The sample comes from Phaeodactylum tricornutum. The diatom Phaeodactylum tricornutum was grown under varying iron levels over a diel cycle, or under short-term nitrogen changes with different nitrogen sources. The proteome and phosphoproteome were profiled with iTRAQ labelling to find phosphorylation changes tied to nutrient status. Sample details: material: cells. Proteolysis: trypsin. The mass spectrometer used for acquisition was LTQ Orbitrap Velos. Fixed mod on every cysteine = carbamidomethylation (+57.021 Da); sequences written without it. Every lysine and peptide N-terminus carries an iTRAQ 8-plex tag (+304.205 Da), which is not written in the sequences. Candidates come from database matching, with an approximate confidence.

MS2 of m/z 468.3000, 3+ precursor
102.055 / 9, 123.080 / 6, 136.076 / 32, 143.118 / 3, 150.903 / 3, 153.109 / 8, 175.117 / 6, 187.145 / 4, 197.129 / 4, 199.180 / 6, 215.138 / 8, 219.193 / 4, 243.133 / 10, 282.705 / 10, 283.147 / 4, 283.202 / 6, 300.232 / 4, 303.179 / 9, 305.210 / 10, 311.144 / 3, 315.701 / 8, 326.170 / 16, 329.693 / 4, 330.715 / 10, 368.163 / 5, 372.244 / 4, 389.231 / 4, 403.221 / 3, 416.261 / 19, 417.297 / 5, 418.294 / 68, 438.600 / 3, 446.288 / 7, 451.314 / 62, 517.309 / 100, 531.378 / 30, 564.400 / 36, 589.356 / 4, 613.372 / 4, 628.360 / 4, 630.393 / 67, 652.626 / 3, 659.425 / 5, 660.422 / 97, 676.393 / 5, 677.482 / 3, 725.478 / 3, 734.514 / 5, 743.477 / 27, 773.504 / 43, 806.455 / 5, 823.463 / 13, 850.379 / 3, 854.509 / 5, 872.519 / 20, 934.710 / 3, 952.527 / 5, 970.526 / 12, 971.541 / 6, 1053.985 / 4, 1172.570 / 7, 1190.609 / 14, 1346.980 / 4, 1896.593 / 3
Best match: LIEIITIQR
Estimated confidence: 99%
PTMs: only the fixed ones; Error: -5.7 ppm; Intensity explained: 61%; Protein match: Cation efflux protein cytoplasmic domain-containing protein (PTTT1_LOCUS55249, A0A8J9U0V6); Position in protein: 275-283; Order not fixed by the main ion series: none
Fragment assignments: {"102.06": "imm. E", "175.12": "y1", "187.15": "internal IT-28", "197.13": "internal IT-18", "215.14": "internal IT", "243.13": "internal IE", "303.18": "y2", "305.21": "whole tag", "315.70": "y5^2", "372.24": "y6^2", "416.26": "y3", "418.29": "b1", "517.31": "y4", "531.38": "b2", "613.37": "y5-17", "630.39": "y5", "660.42": "b3", "725.48": "y6-18", "743.48": "y6", "773.50": "b4", "854.51": "y7-18", "872.52": "y7"}